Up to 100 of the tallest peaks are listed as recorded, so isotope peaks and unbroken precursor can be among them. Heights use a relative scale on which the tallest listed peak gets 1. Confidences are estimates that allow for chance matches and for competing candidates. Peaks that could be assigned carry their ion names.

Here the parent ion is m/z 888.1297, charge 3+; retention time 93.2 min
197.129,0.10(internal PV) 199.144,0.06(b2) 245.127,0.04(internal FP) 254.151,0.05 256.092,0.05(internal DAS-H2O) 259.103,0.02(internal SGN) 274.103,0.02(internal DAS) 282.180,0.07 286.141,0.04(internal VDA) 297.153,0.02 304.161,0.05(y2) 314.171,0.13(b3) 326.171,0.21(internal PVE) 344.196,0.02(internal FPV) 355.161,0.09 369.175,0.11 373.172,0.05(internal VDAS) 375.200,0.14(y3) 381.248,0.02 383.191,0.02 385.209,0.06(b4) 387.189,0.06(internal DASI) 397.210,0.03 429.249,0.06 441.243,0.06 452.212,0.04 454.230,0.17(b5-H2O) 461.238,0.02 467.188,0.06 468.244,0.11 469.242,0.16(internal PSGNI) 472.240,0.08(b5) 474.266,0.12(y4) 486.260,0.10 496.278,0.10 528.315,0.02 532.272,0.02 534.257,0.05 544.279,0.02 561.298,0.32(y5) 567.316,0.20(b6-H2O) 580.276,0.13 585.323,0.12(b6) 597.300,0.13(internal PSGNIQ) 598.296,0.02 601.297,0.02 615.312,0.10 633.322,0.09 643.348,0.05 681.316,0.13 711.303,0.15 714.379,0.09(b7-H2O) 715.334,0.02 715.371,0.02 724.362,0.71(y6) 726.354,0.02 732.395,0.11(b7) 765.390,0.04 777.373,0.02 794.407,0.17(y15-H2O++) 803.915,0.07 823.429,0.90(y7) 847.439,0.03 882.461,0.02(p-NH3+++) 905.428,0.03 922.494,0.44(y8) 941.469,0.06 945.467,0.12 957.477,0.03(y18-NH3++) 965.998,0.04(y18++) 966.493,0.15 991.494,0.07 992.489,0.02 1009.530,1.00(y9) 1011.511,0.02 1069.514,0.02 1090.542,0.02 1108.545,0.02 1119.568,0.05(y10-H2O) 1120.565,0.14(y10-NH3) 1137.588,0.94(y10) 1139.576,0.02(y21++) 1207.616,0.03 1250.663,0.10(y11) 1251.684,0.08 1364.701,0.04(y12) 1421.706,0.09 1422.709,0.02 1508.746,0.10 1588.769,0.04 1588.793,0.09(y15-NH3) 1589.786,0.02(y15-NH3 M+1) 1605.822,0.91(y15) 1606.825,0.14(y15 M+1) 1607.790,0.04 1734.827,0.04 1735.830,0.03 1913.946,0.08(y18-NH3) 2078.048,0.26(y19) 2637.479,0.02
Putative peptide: VVDASIFPVEPSGNIQSVVYSVAER (prob. 0.99)
Chemical formula: C119H188N30O39; Calculated monoisotopic mass: 2661.3650 Da; Intensity explained: 74%; Protein match: Glucose-methanol-choline oxidoreductase N-terminal domain-containing protein (SMACR_03818, A0A8S8ZLY7); Protein positions: 585-609; Species: Sordaria macrospora; Neutral mass: 2661.367 Da; Residues the ladder does not order: P8-E10, P11-G13, E24-R25

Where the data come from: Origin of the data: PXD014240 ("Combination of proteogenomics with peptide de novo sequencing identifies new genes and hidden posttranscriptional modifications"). Taxonomy: Sordaria macrospora. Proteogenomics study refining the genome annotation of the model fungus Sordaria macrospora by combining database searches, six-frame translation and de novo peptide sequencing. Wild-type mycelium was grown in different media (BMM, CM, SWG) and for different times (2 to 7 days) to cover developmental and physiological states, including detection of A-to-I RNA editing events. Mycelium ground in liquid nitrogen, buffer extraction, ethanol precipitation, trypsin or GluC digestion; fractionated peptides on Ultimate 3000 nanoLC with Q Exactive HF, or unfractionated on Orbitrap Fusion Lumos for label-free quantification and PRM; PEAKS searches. Recorded for this sample: strain: R19027 (wild type); genotype: wild type; genome: PRJNA391581; material: mycelium; time: 7 days; medium: BMM liquid medium; method: trypsin digestion, pH 8. For digestion, trypsin was used.